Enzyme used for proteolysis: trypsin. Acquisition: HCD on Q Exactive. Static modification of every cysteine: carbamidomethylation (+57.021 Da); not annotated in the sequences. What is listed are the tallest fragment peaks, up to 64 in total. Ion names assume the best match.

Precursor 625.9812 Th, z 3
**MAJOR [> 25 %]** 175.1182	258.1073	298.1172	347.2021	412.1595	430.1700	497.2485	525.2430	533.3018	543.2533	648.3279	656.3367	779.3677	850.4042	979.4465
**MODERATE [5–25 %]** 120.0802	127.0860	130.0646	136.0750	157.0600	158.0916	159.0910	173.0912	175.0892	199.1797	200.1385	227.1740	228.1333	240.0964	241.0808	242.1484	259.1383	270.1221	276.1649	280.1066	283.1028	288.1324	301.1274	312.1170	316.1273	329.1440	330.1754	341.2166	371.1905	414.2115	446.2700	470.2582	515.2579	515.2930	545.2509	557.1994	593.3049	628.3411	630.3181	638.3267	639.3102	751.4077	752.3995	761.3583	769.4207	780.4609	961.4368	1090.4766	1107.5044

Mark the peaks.
ion	m/z
y1-NH3	158.0916
imm. W	159.0910
internal AT	173.0912
y1	175.1182
internal IL-CO	199.1797
internal NI-CO	200.1385
internal IL	227.1740
internal NI	228.1333
internal QE-H2O	240.0964
internal IQ	242.1484
internal QE	258.1073
y2-NH3	259.1383
y2	276.1649
a2	288.1324
b2-H2O	298.1172
internal WN	301.1274
b2	316.1273
internal QEA	329.1440
y3-NH3	330.1754
internal NIL	341.2166
y3	347.2021
internal IQE	371.1905
b3-H2O	412.1595
internal WNI	414.2115
b3	430.1700
y4	446.2700
a4	515.2579
y5-H2O	515.2930
b4-H2O	525.2430
y5	533.3018
b4	543.2533
y10-H2O(2+)	545.2509
a5	628.3411
y6-H2O	630.3181
b5-H2O	638.3267
b5-NH3	639.3102
y6	648.3279
b5	656.3367
b6-H2O	751.4077
b6-NH3	752.3995
y7-H2O	761.3583
b6	769.4207
y7	779.3677
y8	850.4042
y9-H2O	961.4368
y9	979.4465
y10-NH3	1090.4766
y10	1107.5044

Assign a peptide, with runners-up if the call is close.
EWNILIQEAMDSVATR
Probability: 99%

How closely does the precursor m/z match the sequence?
By calculation the m/z is 625.9805, which means an error of +1.1 ppm.

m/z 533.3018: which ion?
The ion observed at m/z 533.3018 is y5. It represents the last 5 residues (SVATR), charge 1+.

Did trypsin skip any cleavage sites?
None were missed.